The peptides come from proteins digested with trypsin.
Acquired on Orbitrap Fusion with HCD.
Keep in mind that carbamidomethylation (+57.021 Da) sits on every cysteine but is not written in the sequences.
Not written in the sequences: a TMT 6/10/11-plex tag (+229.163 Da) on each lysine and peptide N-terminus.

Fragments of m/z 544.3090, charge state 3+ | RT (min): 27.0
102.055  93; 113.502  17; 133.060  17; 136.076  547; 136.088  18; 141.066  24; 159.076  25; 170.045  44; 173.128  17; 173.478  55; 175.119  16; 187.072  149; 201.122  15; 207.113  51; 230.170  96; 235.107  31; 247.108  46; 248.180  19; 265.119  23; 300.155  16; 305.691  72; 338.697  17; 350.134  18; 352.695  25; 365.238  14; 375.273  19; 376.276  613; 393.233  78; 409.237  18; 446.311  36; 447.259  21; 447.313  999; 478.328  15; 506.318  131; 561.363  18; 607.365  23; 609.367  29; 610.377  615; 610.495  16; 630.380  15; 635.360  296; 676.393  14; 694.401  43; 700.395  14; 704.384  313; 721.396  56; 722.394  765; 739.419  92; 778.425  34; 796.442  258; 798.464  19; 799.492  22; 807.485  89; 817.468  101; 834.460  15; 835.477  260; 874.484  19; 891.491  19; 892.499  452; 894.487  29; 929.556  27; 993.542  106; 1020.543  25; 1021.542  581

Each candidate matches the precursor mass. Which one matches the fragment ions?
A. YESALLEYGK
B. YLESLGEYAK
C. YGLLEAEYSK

B, namely YLESLGEYAK. Matched b and y ions by option: 2 for A, 13 for B and 2 for C.

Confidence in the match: 99%
Fragment annotation: 376.276 (y1) | 447.313 (y2) | 610.377 (y3) | 305.691 (y3++) | 739.419 (y4) | 796.442 (y5) | 393.233 (b1) | 506.318 (b2) | 635.360 (b3) | 722.394 (b4) | 835.477 (b5) | 892.499 (b6) | 1021.542 (b7) | 778.425 (y5-H2O) | 704.384 (b4-H2O) | 817.468 (b5-H2O) | 874.484 (b6-H2O) | 365.238 (a1) | 478.328 (a2) | 607.365 (a3) | 694.401 (a4) | 807.485 (a5) | 993.542 (a7) | 159.076 (internal GE-CO) | 173.128 (internal SL-CO) | 187.072 (internal GE) | 201.122 (internal SL) | 207.113 (internal YA-CO) | 235.107 (internal YA) | 300.155 (internal LGE) | 350.134 (internal GEY) | 102.055 (immonium E) | 136.076 (immonium Y) | 230.170 (tag ion)